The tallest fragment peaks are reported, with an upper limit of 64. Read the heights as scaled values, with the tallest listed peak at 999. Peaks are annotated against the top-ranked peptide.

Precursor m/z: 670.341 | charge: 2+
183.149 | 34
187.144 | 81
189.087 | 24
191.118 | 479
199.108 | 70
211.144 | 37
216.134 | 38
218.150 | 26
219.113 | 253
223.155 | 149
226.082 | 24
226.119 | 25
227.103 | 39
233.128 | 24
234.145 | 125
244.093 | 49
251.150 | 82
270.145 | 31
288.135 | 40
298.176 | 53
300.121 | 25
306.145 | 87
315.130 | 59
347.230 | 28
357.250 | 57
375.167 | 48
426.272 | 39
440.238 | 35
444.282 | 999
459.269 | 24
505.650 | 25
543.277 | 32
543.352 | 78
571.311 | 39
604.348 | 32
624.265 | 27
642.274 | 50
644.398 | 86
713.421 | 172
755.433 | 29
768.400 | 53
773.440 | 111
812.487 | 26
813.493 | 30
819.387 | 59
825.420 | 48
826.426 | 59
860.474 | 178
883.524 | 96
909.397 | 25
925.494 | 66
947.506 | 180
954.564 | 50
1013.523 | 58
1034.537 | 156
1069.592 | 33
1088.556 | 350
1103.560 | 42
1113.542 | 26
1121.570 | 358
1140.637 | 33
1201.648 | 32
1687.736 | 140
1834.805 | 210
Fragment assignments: 183.149 (internal PL-CO); 191.118 (a(2)); 211.144 (internal PL); 216.134 (y(2)-H2O); 219.113 (b(2)); 234.145 (y(2)); 288.135 (b(3)-H2O); 298.176 (internal TVP); 306.145 (b(3)); 347.230 (y(3)); 375.167 (b(4)-H2O); 426.272 (y(4)-H2O); 444.282 (y(4)); 543.352 (y(5)); 644.398 (y(6)); 755.433 (y(7)-H2O); 773.440 (y(7)); 860.474 (y(8)); 947.506 (y(9)); 1034.537 (y(10)); 1103.560 (y(11)-H2O); 1121.570 (y(11))
Putative peptide: AFSSSSETVPLSK (confident, 99%)
Modified residues: none
Explained intensity: 57%
Bond coverage: 10 of 12
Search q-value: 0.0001
Protein: Protein WHI4 (WHI4, Q07655)
Protein positions: 20-32
Measured neutral mass: 1338.667 Da
Order not shown by the fragments: A1-F2, S12-K13

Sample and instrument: The biological material was derived from Saccharomyces cerevisiae. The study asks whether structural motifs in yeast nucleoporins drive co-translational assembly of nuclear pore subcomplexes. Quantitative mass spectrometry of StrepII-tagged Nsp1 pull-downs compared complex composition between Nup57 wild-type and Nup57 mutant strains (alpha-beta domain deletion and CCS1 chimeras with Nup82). Sample details: material: affinity pull-down eluate. Protein digestion was performed with trypsin. For these measurements the instrument was Orbitrap Fusion Lumos. These are deconvoluted peaks, so an ion of higher charge, the precursor included, can appear at its 1+ m/z.